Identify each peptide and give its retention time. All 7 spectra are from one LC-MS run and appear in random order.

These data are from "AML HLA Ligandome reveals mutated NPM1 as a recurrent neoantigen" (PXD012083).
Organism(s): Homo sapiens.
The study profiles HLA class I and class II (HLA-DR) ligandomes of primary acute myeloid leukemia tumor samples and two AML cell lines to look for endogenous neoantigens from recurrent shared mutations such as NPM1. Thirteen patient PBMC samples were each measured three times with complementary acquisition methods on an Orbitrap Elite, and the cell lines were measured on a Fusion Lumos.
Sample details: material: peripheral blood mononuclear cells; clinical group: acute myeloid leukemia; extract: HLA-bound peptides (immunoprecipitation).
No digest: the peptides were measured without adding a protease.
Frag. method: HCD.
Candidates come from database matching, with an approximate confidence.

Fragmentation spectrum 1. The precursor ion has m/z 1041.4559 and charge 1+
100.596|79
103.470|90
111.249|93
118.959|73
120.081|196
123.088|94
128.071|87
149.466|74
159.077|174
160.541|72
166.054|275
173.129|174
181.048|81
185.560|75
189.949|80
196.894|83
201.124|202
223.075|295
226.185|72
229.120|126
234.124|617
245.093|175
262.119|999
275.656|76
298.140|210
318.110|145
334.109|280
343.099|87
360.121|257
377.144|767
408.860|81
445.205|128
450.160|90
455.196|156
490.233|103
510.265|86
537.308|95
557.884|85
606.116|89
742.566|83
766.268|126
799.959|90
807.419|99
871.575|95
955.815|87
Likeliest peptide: NFDLSIEGM[Oxidation]
ID confidence: confident, 99%
Interpreted peaks: imm. F at 120.08, y(2)-CH4SO at 159.08, y(1) at 166.05, internal-LS-CO at 173.13, internal-LS at 201.12, y(2) at 223.08, internal-DL at 229.12, a(2) at 234.12, b(2) at 262.12, y(3)-H2O at 334.11, b(3) at 377.14, b(4) at 490.23
Eluted at 110.6 min

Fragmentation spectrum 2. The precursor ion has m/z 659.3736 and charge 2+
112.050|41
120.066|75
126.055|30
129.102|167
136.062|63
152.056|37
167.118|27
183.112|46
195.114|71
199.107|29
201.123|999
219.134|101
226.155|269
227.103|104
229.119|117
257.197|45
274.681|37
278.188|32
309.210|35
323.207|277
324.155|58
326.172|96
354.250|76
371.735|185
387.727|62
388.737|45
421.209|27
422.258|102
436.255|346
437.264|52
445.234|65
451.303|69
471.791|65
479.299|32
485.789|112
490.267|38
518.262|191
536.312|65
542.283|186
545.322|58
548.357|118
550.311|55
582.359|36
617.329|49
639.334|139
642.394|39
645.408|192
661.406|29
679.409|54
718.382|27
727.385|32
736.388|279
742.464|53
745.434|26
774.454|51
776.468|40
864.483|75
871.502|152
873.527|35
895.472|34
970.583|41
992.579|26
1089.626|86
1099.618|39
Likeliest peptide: DLPKKPPPPEVT
ID confidence: confident, 99%
Interpreted peaks: y(1) at 120.07, internal-PP-CO at 167.12, internal-PP at 195.11, internal-PE-CO at 199.11, a(2) at 201.12, y(2) at 219.13, internal-PK at 226.16, internal-PE at 227.10, b(2) at 229.12, internal-KK at 257.20, internal-KPP at 323.21, internal-PPE at 324.16, b(3) at 326.17, internal-PKK at 354.25, b(7)^2 at 388.74, internal-PPPE at 421.21, b(4)-H2O at 436.26, b(8)^2 at 437.26, y(4) at 445.23, internal-PKKP at 451.30, b(9)^2 at 485.79, internal-PPPPE at 518.26, y(10)-H2O^2 at 536.31, y(5) at 542.28, y(10)^2 at 545.32, internal-PKKPP at 548.36, b(10)^2 at 550.31, b(5) at 582.36, internal-PPPPEV at 617.33, y(6) at 639.33, internal-PKKPPP at 645.41, b(6)-H2O at 661.41, b(6) at 679.41, y(7)-H2O at 718.38, y(7) at 736.39, b(7) at 776.47, y(8) at 864.48, b(8) at 873.53, y(9) at 992.58, y(10) at 1089.63, b(10) at 1099.62
Eluted at 54.0 min

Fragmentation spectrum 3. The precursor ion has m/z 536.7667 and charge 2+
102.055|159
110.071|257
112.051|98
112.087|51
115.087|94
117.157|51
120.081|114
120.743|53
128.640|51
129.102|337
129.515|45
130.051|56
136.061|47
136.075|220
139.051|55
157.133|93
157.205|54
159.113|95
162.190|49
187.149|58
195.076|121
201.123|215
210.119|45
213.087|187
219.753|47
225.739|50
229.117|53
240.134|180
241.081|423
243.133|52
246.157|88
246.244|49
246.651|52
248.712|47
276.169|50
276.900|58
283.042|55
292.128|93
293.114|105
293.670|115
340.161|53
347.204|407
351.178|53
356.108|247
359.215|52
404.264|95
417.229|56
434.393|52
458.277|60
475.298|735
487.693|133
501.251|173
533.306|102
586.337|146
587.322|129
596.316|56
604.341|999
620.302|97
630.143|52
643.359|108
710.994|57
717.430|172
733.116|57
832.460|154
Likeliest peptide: [Gln->pyro-Glu]-QEDLEKTRA
ID confidence: confident, 99%
Interpreted peaks: imm. E at 102.06, imm. R-NH3 at 112.09, internal-DL-CO at 201.12, a(2) at 213.09, internal-DL at 229.12, b(2) at 241.08, internal-LE at 243.13, y(2) at 246.16, y(5)-H2O^2 at 293.67, y(3) at 347.20, b(3) at 356.11, y(6)^2 at 359.22, y(4)-NH3 at 458.28, y(4) at 475.30, y(5)-H2O at 586.34, y(5)-NH3 at 587.32, y(5) at 604.34, y(6) at 717.43, y(7) at 832.46
Eluted at 45.1 min

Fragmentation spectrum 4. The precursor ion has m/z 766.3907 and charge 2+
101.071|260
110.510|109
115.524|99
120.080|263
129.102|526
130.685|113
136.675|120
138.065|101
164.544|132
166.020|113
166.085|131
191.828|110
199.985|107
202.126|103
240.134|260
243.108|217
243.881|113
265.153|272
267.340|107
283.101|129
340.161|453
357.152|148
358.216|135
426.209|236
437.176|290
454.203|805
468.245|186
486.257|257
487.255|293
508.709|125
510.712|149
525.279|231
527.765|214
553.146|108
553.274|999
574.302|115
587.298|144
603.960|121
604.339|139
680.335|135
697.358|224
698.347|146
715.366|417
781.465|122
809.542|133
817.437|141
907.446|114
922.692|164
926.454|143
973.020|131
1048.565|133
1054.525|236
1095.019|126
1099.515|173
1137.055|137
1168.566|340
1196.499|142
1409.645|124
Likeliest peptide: VEKETQPGGQNVVF
ID confidence: confident, 99%
Interpreted peaks: imm. Q at 101.07, imm. F at 120.08, y(1) at 166.09, internal-GGQ at 243.11, y(2) at 265.15, internal-QPGG at 340.16, internal-GGQN at 357.15, b(8)-H2O^2 at 426.21, internal-PGGQN at 454.20, b(4)-H2O at 468.25, b(4) at 486.26, internal-KETQ at 487.26, b(10)^2 at 527.77, internal-PGGQNV at 553.27, b(5) at 587.30, b(6)-H2O at 697.36, b(6)-NH3 at 698.35, b(6) at 715.37, b(9) at 926.45, b(10) at 1054.53, b(11) at 1168.57
Eluted at 75.4 min

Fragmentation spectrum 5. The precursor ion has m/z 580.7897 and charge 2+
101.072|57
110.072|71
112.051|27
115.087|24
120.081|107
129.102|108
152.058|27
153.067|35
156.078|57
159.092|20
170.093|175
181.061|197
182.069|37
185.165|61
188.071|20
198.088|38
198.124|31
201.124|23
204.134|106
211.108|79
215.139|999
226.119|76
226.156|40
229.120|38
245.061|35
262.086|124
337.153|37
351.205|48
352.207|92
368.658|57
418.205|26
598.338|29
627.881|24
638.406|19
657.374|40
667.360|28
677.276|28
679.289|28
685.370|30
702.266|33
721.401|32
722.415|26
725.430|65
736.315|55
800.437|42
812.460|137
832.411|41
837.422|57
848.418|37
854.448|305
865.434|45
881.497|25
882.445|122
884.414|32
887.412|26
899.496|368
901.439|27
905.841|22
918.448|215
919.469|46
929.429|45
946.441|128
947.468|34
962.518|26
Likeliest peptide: NM[Oxidation]SSSRGPLPV
ID confidence: confident, 99%
Interpreted peaks: b(2)-CH4SO at 198.09, y(2) at 215.14, b(2)-NH3 at 245.06, b(2) at 262.09, b(7)^2 at 368.66, internal-SSSR at 418.21, y(6) at 638.41, b(6) at 679.29, y(7) at 725.43, b(7) at 736.32, y(8) at 812.46, y(9)-H2O at 881.50, b(9)-CH4SO at 882.45, y(9) at 899.50, a(9) at 918.45, b(9)-NH3 at 929.43, b(9) at 946.44
Eluted at 59.7 min

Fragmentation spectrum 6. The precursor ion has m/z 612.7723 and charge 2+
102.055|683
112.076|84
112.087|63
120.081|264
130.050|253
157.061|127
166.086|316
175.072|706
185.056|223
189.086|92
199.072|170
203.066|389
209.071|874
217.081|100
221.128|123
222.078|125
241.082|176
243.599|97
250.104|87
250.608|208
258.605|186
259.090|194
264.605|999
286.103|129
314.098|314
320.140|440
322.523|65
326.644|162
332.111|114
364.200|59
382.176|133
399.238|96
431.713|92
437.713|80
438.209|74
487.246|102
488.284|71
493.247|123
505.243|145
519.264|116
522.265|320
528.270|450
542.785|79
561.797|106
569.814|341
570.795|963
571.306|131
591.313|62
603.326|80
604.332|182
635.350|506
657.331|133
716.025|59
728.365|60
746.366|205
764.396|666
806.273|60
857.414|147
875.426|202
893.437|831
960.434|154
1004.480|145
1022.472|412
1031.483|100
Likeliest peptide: DSEEEIREAF
ID confidence: confident, 99%
Interpreted peaks: imm. E at 102.06, imm. R-NH3 at 112.09, imm. F at 120.08, y(1) at 166.09, a(2) at 175.07, b(2)-H2O at 185.06, b(2) at 203.07, b(3)-H2O at 314.10, b(3) at 332.11, internal-EIR at 399.24, y(4)-NH3 at 505.24, y(4) at 522.27, y(5) at 635.35, y(6) at 764.40, y(7)-H2O at 875.43, y(7) at 893.44, y(8)-H2O at 1004.48, y(8) at 1022.47
Eluted at 97.6 min

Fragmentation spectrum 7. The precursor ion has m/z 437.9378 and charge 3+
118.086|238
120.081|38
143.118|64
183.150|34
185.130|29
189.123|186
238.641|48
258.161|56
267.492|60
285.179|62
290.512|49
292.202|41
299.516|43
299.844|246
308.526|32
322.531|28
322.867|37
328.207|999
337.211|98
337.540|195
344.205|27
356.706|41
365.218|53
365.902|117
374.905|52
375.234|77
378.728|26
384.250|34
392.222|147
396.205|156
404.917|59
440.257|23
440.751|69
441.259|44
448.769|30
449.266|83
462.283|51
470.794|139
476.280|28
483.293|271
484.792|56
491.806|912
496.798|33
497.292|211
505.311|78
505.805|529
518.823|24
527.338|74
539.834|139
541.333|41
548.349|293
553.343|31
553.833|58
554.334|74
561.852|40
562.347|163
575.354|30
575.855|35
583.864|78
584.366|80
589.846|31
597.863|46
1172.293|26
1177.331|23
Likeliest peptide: RYRPRAPIIAV
ID confidence: confident, 99%
Interpreted peaks: y(1) at 118.09, y(2) at 189.12, b(3)^2 at 238.64, b(5)-NH3^2 at 356.71, b(5)^2 at 365.22, b(6)-NH3^2 at 392.22, b(7)-H2O^2 at 440.26, b(7)-NH3^2 at 440.75, b(7)^2 at 449.27, b(3) at 476.28, b(8)-H2O^2 at 496.80, b(8)-NH3^2 at 497.29, b(8)^2 at 505.81, b(9)-H2O^2 at 553.34, b(9)-NH3^2 at 553.83, b(9)-NH3^2 13C at 554.33, b(9)^2 at 562.35, b(10)^2 at 597.86
Eluted at 70.8 min